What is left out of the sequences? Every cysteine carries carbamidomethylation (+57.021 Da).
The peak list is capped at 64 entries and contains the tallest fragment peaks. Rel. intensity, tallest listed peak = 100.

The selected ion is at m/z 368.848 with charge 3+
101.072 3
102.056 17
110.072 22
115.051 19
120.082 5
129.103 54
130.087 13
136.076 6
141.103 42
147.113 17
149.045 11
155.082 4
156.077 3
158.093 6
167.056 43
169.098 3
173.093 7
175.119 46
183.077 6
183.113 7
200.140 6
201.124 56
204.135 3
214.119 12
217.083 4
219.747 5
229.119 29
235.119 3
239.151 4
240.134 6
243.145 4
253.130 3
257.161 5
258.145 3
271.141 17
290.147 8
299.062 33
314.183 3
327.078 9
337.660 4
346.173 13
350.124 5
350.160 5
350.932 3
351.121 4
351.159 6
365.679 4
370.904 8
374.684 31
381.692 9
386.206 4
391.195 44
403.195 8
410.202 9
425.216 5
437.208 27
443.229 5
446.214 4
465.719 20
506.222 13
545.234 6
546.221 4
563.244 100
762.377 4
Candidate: VEAK[+114.0429]GDTDR - high
Elemental formula: C43H73N15O19
Calculated monoisotopic mass: 1103.5207 Da
Share of listed intensity explained: 39%
Observed mass: 1103.522 Da
Residues whose order the peaks leave open: V1-E2
Identified fragments: 175.12 y1 | 290.15 y2 | 391.20 y3 | 506.22 y4 | 563.24 y5 | 403.20 y6^2+ | 229.12 b2 | 158.09 y1-NH3 | 545.23 y5-H2O | 546.22 y5-NH3 | 201.12 a2 | 425.22 int(EAK[+114.0429]-H2O) | 443.23 int(EAK[+114.0429]) | 102.06 imm. E

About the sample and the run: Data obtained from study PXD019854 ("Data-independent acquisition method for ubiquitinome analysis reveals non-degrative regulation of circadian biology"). This one is from Homo sapiens. Sample conditions: strain: U2OS; material: cells; treatment: MG132 (proteasome inhibitor); dose: 10 µM; time: 4 h; medium: DMEM with 10% fetal bovine serum; extract: diGly (K-ε-GG) antibody enrichment; fraction: pool P2. Cleavage enzyme: trypsin. The spectra come from Q Exactive, and fragmentation was by HCD.